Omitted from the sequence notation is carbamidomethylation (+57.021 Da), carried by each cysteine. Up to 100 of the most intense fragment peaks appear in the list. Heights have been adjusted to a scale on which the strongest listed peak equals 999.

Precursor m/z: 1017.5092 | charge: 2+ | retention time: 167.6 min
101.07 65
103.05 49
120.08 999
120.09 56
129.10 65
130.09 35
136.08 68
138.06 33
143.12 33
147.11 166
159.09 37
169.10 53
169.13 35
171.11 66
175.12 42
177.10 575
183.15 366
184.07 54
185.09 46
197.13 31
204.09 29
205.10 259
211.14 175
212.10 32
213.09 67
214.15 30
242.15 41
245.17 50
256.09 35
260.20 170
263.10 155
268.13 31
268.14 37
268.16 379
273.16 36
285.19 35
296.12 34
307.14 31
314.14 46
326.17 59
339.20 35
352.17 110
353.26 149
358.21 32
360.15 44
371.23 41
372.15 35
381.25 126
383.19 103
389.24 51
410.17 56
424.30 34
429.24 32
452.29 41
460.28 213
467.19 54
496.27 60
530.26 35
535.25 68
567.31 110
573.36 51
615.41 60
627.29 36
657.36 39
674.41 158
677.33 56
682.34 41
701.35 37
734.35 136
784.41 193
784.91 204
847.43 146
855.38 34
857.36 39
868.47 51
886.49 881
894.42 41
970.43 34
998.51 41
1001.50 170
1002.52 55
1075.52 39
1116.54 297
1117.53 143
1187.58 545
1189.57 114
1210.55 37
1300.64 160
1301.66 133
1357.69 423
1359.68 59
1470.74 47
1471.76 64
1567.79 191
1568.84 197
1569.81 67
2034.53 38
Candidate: GFFDPLGLADDPDTLAELK (99%)
Calculated mass: 2032.9993 Da | Matched intensity: 72% | Source protein: Chlorophyll a-b binding protein, chloroplastic (D9Q98_002614, A0A9D4YZI8) | Residues: 179-197 | Organism: Chlorella vulgaris | Termini: one end was not made by the enzyme | Residues the ladder does not order: G1-F2, P5-L6, P12-D13
Fragment ions:
120.08 → immonium F
129.10 → y1-H2O
130.09 → y1-NH3
143.12 → internal-LG-CO
147.11 → y1
171.11 → internal-LG
177.10 → a2
183.15 → internal-PL-CO
185.09 → internal-DP-CO
205.10 → b2
211.14 → internal-PL
213.09 → internal-DP
242.15 → internal-GLA
260.20 → y2
263.10 → internal-FD
268.16 → internal-PLG
296.12 → internal-PDT-H2O
314.14 → internal-PDT
326.17 → internal-DPL
352.17 → b3
360.15 → internal-FDP
371.23 → y3-H2O
381.25 → internal-PLGL
383.19 → internal-DPLG
389.24 → y3
410.17 → internal-FFD
460.28 → y4
467.19 → b4
567.31 → internal-PLGLAD
573.36 → y5
627.29 → internal-PDTLAE
674.41 → y6
677.33 → b6
734.35 → b7
784.41 → y15++
784.91 → y15++ 13C
847.43 → b8
868.47 → y8-H2O
886.49 → y8
1001.50 → y9
1116.54 → y10
1187.58 → y11
1357.69 → y13

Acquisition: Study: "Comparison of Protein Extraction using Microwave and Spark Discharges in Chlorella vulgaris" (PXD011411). This sample is of Chlorella vulgaris origin. Recorded for this sample: material: whole cells; treatment: spark discharge; extract: pellet; time: directly processed. The protease used was trypsin. How were the spectra acquired? On Q Exactive, using HCD.